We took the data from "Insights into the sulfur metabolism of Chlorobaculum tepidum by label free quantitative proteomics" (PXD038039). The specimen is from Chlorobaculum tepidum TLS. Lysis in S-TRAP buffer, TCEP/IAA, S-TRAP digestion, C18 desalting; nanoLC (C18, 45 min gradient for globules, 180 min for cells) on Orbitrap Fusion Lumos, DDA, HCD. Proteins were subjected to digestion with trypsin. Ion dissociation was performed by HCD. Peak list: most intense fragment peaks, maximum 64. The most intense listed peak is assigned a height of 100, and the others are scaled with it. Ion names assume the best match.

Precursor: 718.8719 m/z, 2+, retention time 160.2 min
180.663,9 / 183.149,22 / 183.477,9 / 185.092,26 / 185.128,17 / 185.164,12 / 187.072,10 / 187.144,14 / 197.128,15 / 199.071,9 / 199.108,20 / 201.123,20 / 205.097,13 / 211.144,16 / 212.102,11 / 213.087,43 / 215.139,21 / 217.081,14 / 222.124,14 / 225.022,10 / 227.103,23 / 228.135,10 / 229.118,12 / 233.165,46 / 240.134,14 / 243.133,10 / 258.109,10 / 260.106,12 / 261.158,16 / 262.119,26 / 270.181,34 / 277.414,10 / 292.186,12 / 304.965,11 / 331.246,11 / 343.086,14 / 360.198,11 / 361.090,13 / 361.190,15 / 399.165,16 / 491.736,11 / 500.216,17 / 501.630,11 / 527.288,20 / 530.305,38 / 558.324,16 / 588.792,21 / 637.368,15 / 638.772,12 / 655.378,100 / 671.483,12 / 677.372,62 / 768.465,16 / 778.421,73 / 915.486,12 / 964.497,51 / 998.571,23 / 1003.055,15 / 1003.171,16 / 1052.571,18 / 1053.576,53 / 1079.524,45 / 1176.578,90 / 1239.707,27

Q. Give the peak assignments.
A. y3+ +NAR (360.198), y5+ +GI (530.305), y6+ +F (677.372), y7+ +T (778.421), y8+ +W (964.497), y9+ +D (1079.524), y10+ +P (1176.578), y10++ (588.792), b2+ +FI (261.158), a2+ (233.165), internal PDW (399.165), internal PDWT (500.216)

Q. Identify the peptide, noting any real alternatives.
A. FIPDWTFGINAR - firm, 99%

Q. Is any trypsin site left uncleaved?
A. Count: 0.

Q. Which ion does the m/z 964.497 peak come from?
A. mz=964.497; ion=y8+; description=the last 8 residues (WTFGINAR), charge 1+

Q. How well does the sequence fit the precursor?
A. The theoretical value, m/z 718.8697, yields a relative error of +3.1 ppm.